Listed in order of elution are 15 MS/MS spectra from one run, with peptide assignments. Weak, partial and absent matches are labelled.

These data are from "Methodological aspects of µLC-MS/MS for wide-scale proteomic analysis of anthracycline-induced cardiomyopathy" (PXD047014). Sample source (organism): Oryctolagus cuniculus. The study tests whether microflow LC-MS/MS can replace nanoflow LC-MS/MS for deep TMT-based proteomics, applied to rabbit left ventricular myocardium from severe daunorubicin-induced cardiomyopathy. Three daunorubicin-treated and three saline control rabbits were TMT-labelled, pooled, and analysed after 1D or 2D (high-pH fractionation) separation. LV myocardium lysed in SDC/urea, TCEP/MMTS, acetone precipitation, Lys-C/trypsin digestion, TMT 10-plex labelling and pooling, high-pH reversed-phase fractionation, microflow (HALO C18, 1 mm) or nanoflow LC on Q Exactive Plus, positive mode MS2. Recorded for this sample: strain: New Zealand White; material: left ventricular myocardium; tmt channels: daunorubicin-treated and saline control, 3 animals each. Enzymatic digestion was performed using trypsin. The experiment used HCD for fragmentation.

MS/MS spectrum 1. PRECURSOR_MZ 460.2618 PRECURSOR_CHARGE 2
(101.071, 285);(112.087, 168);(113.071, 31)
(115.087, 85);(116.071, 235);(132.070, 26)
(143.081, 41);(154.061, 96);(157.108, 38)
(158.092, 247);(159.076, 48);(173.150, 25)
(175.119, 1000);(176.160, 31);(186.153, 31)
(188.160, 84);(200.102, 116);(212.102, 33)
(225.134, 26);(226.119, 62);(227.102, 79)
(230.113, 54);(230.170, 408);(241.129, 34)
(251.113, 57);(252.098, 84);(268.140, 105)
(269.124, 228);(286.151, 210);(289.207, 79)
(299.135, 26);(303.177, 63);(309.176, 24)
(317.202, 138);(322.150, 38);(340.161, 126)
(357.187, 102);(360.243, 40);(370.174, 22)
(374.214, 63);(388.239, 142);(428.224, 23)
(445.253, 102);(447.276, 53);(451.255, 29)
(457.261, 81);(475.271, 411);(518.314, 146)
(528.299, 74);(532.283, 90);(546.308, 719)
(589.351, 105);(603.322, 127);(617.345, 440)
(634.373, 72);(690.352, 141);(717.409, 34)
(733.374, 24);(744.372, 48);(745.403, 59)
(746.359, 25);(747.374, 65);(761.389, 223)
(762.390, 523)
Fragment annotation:
* 175.119 = y1
* 303.177 = y2
* 374.214 = y3
* 445.253 = y4
* 532.283 = y5
* 603.322 = y6
* 317.202 = b1
* 388.239 = b2
* 475.271 = b3
* 546.308 = b4
* 617.345 = b5
* 745.403 = b6
* 157.108 = y1-H2O
* 158.092 = y1-NH3
* 286.151 = y2-NH3
* 357.187 = y3-NH3
* 428.224 = y4-NH3
* 457.261 = b3-H2O
* 528.299 = b4-H2O
* 289.207 = a1
* 360.243 = a2
* 447.276 = a3
* 518.314 = a4
* 589.351 = a5
* 717.409 = a6
* 451.255 = precursor-H2O++
* 115.087 = internal AA-CO
* 143.081 = internal AA
* 159.076 = internal AS
* 200.102 = internal AQ
* 212.102 = internal ASA-H2O
* 230.113 = internal ASA
* 101.071 = imm(Q)
* 112.087 = imm(R-NH3)
* 230.170 = intact tag
Possible identities:
* (tmt)-SASAAQR (98%)
Modified residues: a TMT 6/10/11-plex tag on the N-terminus; Mass error: +0.5 ppm; Source protein: Talin 2 (TLN2, G1T4P7); Residues the ladder does not order: none

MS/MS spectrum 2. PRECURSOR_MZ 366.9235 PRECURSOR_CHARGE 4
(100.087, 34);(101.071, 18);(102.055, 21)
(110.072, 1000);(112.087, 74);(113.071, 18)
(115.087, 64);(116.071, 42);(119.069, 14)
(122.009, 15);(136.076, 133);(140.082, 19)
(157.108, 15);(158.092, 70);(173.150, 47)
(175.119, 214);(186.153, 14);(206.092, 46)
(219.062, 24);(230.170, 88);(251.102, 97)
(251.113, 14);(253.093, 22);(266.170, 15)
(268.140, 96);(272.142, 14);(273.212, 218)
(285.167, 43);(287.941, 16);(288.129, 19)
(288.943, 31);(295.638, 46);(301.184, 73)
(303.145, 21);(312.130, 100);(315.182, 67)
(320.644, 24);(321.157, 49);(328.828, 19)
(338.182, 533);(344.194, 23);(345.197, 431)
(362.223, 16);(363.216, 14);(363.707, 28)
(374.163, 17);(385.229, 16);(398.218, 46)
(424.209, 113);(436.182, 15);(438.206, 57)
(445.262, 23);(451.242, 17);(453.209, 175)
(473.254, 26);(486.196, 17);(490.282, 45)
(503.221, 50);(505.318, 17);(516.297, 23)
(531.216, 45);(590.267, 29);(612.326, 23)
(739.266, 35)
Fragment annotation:
* 175.119 = y1
* 338.182 = y2
* 453.209 = y3
* 590.267 = y4
* 295.638 = y4++
* 739.266 = y5
* 374.163 = y8+++
* 345.197 = b1
* 473.254 = b2
* 315.182 = b3++
* 363.707 = b4++
* 438.206 = b5++
* 157.108 = y1-H2O
* 158.092 = y1-NH3
* 321.157 = y2-NH3
* 436.182 = y3-NH3
* 612.326 = b3-NH3
* 445.262 = a2
* 253.093 = internal HD
* 285.167 = internal QR
* 531.216 = internal QRPC(mmts)
* 101.071 = imm(Q)
* 110.072 = imm(H)
* 112.087 = imm(R-NH3)
* 136.076 = imm(Y)
* 230.170 = intact tag
Possible identities:
* (tmt)-DQRPC(mmts)HDYR (99%)
Modified residues: a TMT 6/10/11-plex tag on the N-terminus and methylthio (MMTS) blocking on C5; Mass error: +3.3 ppm; Source protein: Alpha-2-macroglobulin (A2M, G1SQ70); Residues the ladder does not order: none

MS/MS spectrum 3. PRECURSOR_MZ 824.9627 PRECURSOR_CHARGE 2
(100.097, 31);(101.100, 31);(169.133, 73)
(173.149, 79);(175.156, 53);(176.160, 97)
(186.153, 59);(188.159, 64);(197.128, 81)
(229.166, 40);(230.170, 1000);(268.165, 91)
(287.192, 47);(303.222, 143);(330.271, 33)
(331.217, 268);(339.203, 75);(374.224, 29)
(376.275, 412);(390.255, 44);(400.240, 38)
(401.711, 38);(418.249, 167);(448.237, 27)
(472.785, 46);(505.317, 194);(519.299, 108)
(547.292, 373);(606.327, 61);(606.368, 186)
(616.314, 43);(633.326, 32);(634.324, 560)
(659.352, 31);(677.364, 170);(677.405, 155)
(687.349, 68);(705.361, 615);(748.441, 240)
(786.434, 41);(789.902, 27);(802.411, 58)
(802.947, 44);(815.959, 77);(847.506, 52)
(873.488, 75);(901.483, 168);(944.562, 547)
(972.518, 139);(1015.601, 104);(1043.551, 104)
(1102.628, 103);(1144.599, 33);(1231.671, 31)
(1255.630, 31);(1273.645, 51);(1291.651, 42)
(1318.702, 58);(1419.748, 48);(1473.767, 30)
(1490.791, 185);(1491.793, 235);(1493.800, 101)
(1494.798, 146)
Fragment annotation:
* 376.275 = y1
* 505.317 = y2
* 606.368 = y3
* 677.405 = y4
* 748.441 = y5
* 847.506 = y6
* 944.562 = y7
* 472.785 = y7++
* 1015.601 = y8
* 1102.628 = y9
* 1231.671 = y10
* 1318.702 = y11
* 331.217 = b1
* 418.249 = b2
* 547.292 = b3
* 634.324 = b4
* 705.361 = b5
* 802.411 = b6
* 901.483 = b7
* 972.518 = b8
* 1043.551 = b9
* 1144.599 = b10
* 1273.645 = b11
* 400.240 = b2-H2O
* 616.314 = b4-H2O
* 687.349 = b5-H2O
* 1255.630 = b11-H2O
* 303.222 = a1
* 390.255 = a2
* 519.299 = a3
* 606.327 = a4
* 677.364 = a5
* 873.488 = a7
* 815.959 = precursor-H2O++
* 169.133 = internal PV-CO
* 197.128 = internal PV
* 268.165 = internal APV
* 339.203 = internal APVA
* 230.170 = intact tag
Possible identities:
* (tmt)-TSESAPVAATEK(tmt) (99%)
Modified residues: a TMT 6/10/11-plex tag on the N-terminus and a TMT 6/10/11-plex tag on K12; Mass error: +1.4 ppm; Source protein: NADH dehydrogenase [ubiquinone] 1 alpha subcomplex subunit 7 (NDUFA7, G1SXD6); Residues the ladder does not order: none

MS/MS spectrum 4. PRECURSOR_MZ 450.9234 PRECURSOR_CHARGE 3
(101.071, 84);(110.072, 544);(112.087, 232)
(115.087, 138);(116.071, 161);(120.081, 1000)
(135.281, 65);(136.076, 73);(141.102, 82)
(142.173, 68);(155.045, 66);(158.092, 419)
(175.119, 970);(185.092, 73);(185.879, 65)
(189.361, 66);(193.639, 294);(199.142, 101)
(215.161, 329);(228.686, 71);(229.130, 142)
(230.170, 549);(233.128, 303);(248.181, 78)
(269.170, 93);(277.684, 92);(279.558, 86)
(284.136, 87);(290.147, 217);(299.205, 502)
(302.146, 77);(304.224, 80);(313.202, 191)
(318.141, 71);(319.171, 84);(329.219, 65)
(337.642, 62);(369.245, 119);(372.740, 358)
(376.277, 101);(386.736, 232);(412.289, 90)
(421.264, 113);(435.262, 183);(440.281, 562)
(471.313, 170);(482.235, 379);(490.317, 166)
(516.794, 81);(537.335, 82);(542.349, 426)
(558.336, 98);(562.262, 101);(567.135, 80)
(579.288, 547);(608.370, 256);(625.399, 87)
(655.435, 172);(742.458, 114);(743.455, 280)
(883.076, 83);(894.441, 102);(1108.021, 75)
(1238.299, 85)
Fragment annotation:
* 175.119 = y1
* 319.171 = y3
* 482.235 = y4
* 579.288 = y5
* 290.147 = y5++
* 894.441 = y8
* 193.639 = b1++
* 277.684 = b3++
* 625.399 = b4
* 313.202 = b4++
* 386.736 = b5++
* 435.262 = b6++
* 516.794 = b7++
* 158.092 = y1-NH3
* 302.146 = y3-NH3
* 562.262 = y5-NH3
* 440.281 = b2-NH3
* 537.335 = b3-NH3
* 269.170 = b3-NH3++
* 608.370 = b4-NH3
* 318.141 = internal PYG
* 112.087 = imm(R-NH3)
* 120.081 = imm(F)
* 136.076 = imm(Y)
* 230.170 = intact tag
Possible identities:
* (tmt)-RAPAFPYGSR (99%)
Modified residues: a TMT 6/10/11-plex tag on the N-terminus; Mass error: +5.7 ppm; Source protein: Sodium/potassium-transporting ATPase subunit beta (ATP1B4, G1SKS2); Residues the ladder does not order: G8-S9

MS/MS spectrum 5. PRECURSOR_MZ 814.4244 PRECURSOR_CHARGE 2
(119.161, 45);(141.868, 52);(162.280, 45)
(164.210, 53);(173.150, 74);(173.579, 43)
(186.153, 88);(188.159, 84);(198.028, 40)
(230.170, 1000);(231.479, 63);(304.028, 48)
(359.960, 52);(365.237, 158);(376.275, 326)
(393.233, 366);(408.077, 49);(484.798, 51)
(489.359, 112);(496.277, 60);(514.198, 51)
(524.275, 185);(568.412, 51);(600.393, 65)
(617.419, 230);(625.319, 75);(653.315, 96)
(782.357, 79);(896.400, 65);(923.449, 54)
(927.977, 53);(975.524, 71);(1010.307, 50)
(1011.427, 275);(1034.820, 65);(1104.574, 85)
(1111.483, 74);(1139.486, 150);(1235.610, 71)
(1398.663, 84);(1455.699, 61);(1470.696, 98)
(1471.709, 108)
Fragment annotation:
* 376.275 = y1
* 489.359 = y2
* 617.419 = y3
* 975.524 = y6
* 1104.574 = y7
* 1235.610 = y8
* 393.233 = b1
* 524.275 = b2
* 653.315 = b3
* 782.357 = b4
* 896.400 = b5
* 1011.427 = b6
* 1139.486 = b7
* 600.393 = y3-NH3
* 365.237 = a1
* 496.277 = a2
* 625.319 = a3
* 230.170 = intact tag
Possible identities:
* (tmt)-YMEENDQLK(tmt) (99%)
Modified residues: a TMT 6/10/11-plex tag on the N-terminus and a TMT 6/10/11-plex tag on K9; Mass error: +0.8 ppm; Source protein: B-cell receptor-associated protein (BCAP31, G1TER3); Residues the ladder does not order: none

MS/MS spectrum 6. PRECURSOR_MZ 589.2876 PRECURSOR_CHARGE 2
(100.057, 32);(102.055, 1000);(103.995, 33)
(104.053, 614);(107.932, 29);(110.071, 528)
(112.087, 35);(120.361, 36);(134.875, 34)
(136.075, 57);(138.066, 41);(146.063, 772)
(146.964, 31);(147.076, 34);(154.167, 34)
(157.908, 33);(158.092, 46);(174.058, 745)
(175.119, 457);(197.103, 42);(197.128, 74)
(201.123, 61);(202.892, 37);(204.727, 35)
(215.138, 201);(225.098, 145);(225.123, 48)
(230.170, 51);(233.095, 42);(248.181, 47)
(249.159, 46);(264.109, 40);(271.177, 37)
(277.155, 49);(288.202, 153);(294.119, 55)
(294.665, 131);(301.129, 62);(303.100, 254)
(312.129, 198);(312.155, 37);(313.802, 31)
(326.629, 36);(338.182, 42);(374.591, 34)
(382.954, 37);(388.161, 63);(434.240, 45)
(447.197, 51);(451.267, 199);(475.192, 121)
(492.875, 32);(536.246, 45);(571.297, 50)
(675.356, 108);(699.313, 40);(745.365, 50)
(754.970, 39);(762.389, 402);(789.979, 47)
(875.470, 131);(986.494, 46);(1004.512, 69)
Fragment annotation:
* 175.119 = y1
* 288.202 = y2
* 451.267 = y3
* 294.665 = y4++
* 675.356 = y5
* 338.182 = y5++
* 762.389 = y6
* 875.470 = y7
* 1004.512 = y8
* 174.058 = b1
* 303.100 = b2
* 158.092 = y1-NH3
* 271.177 = y2-NH3
* 434.240 = y3-NH3
* 571.297 = y4-NH3
* 745.365 = y6-NH3
* 146.063 = a1
* 197.103 = internal SH-CO
* 201.123 = internal LS
* 225.098 = internal SH
* 249.159 = internal YL-CO
* 277.155 = internal YL
* 294.119 = internal SSH-H2O
* 301.129 = internal HY
* 312.129 = internal SSH
* 388.161 = internal SHY
* 475.192 = internal SSHY
* 102.055 = imm(E)
* 104.053 = imm(M)
* 110.071 = imm(H)
* 112.087 = imm(R-NH3)
* 136.075 = imm(Y)
Possible identities:
* (ac)-MELSSHYLR (99%)
Modified residues: acetylation on the N-terminus; Mass error: +0.8 ppm; Residues the ladder does not order: none

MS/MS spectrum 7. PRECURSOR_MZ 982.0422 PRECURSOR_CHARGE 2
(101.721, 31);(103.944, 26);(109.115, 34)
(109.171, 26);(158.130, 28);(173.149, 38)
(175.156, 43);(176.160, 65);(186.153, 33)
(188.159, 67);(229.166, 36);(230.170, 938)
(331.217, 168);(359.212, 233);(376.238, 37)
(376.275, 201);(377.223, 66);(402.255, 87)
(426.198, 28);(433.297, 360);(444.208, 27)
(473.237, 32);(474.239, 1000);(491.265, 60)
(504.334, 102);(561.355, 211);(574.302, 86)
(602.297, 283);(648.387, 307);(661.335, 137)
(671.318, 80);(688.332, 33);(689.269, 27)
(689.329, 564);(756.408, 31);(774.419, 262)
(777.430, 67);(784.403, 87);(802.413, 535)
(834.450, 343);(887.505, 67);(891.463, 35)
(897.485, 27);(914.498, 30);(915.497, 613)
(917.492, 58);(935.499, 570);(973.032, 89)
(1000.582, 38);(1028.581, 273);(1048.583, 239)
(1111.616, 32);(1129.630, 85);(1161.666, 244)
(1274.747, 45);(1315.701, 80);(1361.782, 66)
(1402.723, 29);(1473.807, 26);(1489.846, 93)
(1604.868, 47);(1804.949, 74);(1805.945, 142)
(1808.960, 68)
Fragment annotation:
* 935.499 = y8
* 1048.583 = y9
* 1161.666 = y10
* 1489.846 = y13
* 1604.868 = y14
* 359.212 = b1
* 474.239 = b2
* 802.413 = b5
* 915.497 = b6
* 1028.581 = b7
* 917.492 = y8-H2O
* 784.403 = b5-H2O
* 897.485 = b6-H2O
* 331.217 = a1
* 774.419 = a5
* 887.505 = a6
* 1000.582 = a7
* 973.032 = precursor-H2O++
* 444.208 = internal DLQS
* 230.170 = intact tag
Possible identities:
* (tmt)-EDLQSLLGNTLFIDR (75%)

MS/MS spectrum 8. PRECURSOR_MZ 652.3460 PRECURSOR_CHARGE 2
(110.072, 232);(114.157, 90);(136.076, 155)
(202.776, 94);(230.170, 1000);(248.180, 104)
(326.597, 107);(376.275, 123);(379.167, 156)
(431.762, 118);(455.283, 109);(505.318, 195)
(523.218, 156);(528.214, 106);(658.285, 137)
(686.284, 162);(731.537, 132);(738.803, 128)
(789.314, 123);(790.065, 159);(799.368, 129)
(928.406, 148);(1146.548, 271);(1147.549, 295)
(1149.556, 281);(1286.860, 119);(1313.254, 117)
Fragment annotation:
* 376.275 = y1
* 505.318 = y2
* 379.167 = b1
* 523.218 = b3
* 686.284 = b4
* 799.368 = b5
* 928.406 = b6
* 658.285 = a4
* 136.076 = imm(Y)
* 230.170 = intact tag
Possible identities:
* (tmt)-C(mmts)GSYLEK(tmt) (98%)
Modified residues: a TMT 6/10/11-plex tag on the N-terminus, methylthio (MMTS) blocking on C1 and a TMT 6/10/11-plex tag on K7; Mass error: +4.3 ppm; Source protein: Dysferlin (DYSF, G1U436); Residues the ladder does not order: G2-S3

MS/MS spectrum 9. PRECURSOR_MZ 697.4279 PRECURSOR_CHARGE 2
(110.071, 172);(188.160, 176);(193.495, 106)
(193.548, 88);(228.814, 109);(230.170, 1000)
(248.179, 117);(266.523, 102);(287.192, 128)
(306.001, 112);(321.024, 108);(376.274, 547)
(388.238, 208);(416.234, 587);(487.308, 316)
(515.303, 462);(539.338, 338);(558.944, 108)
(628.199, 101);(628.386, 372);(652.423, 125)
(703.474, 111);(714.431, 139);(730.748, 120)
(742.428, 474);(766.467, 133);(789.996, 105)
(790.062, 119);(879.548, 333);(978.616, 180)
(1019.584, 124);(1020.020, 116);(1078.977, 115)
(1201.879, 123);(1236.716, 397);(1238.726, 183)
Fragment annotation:
* 376.274 = y1
* 539.338 = y2
* 652.423 = y3
* 766.467 = y4
* 879.548 = y5
* 978.616 = y6
* 287.192 = b1
* 416.234 = b2
* 515.303 = b3
* 628.386 = b4
* 742.428 = b5
* 388.238 = a2
* 487.308 = a3
* 714.431 = a5
* 230.170 = intact tag
Possible identities:
* (tmt)-GEVLNLYK(tmt) (99%)
Modified residues: a TMT 6/10/11-plex tag on the N-terminus and a TMT 6/10/11-plex tag on K8; Mass error: +2.2 ppm; Source protein: Electron transfer flavoprotein regulatory factor 1 (ETFRF1, G1T2L5); Residues the ladder does not order: none

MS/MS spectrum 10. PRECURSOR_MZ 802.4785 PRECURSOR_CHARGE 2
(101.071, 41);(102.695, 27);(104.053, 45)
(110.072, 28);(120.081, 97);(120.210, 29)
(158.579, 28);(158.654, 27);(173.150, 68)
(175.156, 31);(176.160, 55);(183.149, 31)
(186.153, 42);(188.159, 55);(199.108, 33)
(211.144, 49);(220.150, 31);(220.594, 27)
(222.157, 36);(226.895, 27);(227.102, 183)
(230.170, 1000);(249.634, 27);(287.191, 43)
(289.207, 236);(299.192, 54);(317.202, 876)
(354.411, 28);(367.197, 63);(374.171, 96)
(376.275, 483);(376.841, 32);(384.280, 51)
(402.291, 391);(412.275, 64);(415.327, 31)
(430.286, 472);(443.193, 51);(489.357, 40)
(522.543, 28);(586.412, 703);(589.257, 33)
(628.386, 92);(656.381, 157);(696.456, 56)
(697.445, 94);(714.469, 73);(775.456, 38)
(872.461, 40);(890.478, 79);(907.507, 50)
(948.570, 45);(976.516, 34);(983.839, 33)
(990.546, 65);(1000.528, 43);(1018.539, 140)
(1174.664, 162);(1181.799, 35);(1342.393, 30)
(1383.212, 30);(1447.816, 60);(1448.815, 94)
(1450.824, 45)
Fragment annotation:
* 376.275 = y1
* 489.357 = y2
* 586.412 = y3
* 714.469 = y4
* 948.570 = y6
* 1174.664 = y8
* 317.202 = b1
* 430.286 = b2
* 656.381 = b4
* 890.478 = b6
* 1018.539 = b7
* 696.456 = y4-H2O
* 697.445 = y4-NH3
* 412.275 = b2-H2O
* 1000.528 = b7-H2O
* 289.207 = a1
* 402.291 = a2
* 628.386 = a4
* 990.546 = a7
* 183.149 = internal LP-CO
* 199.108 = internal PE-CO
* 211.144 = internal LP
* 227.102 = internal PE
* 374.171 = internal PEF
* 589.257 = internal PEFSQ
* 101.071 = imm(Q)
* 120.081 = imm(F)
* 230.170 = intact tag
Possible identities:
* (tmt)-SLPEFSQPLK(tmt) (99%)
Modified residues: a TMT 6/10/11-plex tag on the N-terminus and a TMT 6/10/11-plex tag on K10; Mass error: +2.3 ppm; Source protein: Thioredoxin-related transmembrane protein 1 (TMX1, G1TWC3); Residues the ladder does not order: P3-E4, F5-S6

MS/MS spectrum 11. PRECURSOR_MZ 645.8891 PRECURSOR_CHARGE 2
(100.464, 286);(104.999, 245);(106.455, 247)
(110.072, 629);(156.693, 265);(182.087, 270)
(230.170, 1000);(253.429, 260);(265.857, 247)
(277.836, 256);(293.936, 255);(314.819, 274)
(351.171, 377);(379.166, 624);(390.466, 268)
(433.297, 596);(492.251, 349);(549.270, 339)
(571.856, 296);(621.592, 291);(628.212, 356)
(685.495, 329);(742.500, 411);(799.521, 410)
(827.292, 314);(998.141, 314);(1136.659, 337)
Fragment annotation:
* 433.297 = y2
* 742.500 = y5
* 799.521 = y6
* 379.166 = b1
* 492.251 = b2
* 549.270 = b3
* 351.171 = a1
* 230.170 = intact tag
Possible identities:
* (tmt)-C(mmts)LGPLVGK(tmt) (95%)
Modified residues: a TMT 6/10/11-plex tag on the N-terminus, methylthio (MMTS) blocking on C1 and a TMT 6/10/11-plex tag on K8; Mass error: +2.4 ppm; Source protein: Cullin associated and neddylation dissociated 2 (putative) (CAND2, A0A5F9DT47); Residues the ladder does not order: P4-V6, G7-K8

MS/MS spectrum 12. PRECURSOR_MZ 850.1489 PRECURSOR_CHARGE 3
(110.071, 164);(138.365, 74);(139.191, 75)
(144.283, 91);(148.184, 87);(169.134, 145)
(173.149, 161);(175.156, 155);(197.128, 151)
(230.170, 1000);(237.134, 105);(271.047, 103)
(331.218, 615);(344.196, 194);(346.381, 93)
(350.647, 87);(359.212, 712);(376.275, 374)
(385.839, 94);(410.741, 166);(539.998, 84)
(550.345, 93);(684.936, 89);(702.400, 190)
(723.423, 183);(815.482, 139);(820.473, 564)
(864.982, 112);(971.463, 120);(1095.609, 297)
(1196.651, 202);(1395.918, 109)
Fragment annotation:
* 376.275 = y1
* 723.423 = y4
* 820.473 = y5
* 410.741 = y5++
* 1095.609 = y17++
* 359.212 = b1
* 702.400 = b4
* 815.482 = b5
* 864.982 = b13++
* 331.218 = a1
* 169.134 = internal PV-CO
* 197.128 = internal PV
* 344.196 = internal PVF
* 230.170 = intact tag
Possible identities:
* (tmt)-EPVFIPRPGITYEPPSYK(tmt) (90%)
Modified residues: a TMT 6/10/11-plex tag on the N-terminus and a TMT 6/10/11-plex tag on K18; Mass error: +4.1 ppm; Source protein: Myosin-binding protein C, cardiac-type (MYBPC3, A0A5F9D9Z5); Residues the ladder does not order: P2-F4, P6-E13, P15-Y17

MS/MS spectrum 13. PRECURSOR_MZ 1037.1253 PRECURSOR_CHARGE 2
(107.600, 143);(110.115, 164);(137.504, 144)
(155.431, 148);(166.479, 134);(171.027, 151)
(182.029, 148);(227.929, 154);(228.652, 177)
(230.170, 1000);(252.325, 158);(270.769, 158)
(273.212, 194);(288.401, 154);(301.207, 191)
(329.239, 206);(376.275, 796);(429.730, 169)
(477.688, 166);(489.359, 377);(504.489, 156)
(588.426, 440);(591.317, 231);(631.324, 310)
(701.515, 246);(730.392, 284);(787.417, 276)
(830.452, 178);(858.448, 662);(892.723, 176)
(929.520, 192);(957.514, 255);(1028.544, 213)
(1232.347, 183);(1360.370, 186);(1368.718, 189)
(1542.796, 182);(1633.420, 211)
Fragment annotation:
* 376.275 = y1
* 489.359 = y2
* 588.426 = y3
* 701.515 = y4
* 301.207 = b1
* 631.324 = b4
* 730.392 = b5
* 787.417 = b6
* 858.448 = b7
* 957.514 = b8
* 1028.544 = b9
* 273.212 = a1
* 830.452 = a7
* 929.520 = a8
* 230.170 = intact tag
Possible identities:
* (tmt)-AENSVGAVASSAVLVIK(tmt) (99%)
Modified residues: a TMT 6/10/11-plex tag on the N-terminus and a TMT 6/10/11-plex tag on K17; Mass error: +5.5 ppm; Residues the ladder does not order: E2-S4, S10-V13

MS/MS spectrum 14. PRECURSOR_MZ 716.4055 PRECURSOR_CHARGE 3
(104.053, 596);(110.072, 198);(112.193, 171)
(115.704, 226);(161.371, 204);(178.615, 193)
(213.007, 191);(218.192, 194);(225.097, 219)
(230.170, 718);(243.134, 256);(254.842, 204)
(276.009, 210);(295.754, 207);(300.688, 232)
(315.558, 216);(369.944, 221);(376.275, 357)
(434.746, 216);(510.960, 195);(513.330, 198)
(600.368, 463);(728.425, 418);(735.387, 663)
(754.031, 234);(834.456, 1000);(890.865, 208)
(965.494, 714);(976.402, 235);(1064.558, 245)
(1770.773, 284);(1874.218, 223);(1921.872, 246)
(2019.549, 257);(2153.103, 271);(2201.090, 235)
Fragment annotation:
* 376.275 = y1
* 513.330 = y2
* 600.368 = y3
* 300.688 = y3++
* 728.425 = y4
* 735.387 = b5
* 834.456 = b6
* 965.494 = b7
* 1064.558 = b8
* 225.097 = internal SH
* 243.134 = internal IE
* 104.053 = imm(M)
* 110.072 = imm(H)
* 230.170 = intact tag
Possible identities:
* (tmt)-VFDSGVMVIELQSHK(tmt) (99%)
Modified residues: a TMT 6/10/11-plex tag on the N-terminus and a TMT 6/10/11-plex tag on K15; Mass error: +3.9 ppm; Source protein: Vacuolar protein-sorting-associated protein 36 (VPS36, G1T9L2); Residues the ladder does not order: V1-G5, I9-L11

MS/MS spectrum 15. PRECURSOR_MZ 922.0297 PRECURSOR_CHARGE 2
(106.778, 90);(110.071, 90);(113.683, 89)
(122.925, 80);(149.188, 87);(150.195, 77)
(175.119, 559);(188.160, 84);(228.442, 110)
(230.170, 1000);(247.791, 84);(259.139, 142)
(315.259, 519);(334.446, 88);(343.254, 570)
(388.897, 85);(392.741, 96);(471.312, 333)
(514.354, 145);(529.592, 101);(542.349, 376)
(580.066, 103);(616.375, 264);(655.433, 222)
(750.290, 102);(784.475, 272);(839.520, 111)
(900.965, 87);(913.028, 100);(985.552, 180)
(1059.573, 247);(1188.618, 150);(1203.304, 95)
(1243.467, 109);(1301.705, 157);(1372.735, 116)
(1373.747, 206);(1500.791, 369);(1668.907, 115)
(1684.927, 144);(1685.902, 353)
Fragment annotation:
* 175.119 = y1
* 616.375 = y5
* 1059.573 = y9
* 1188.618 = y10
* 1301.705 = y11
* 1372.735 = y12
* 1500.791 = y13
* 343.254 = b1
* 471.312 = b2
* 542.349 = b3
* 655.433 = b4
* 784.475 = b5
* 985.552 = b7
* 259.139 = y2-NH3
* 315.259 = a1
* 514.354 = a3
* 913.028 = precursor-H2O++
* 230.170 = intact tag
Possible identities:
* (tmt)-IQALESNLENLLTR (99%)
Modified residues: a TMT 6/10/11-plex tag on the N-terminus; Mass error: +1.9 ppm; Source protein: TBC1 domain family member 4 (TBC1D4, A0A5F9C858); Residues the ladder does not order: S6-N7, L8-E9, N10-T13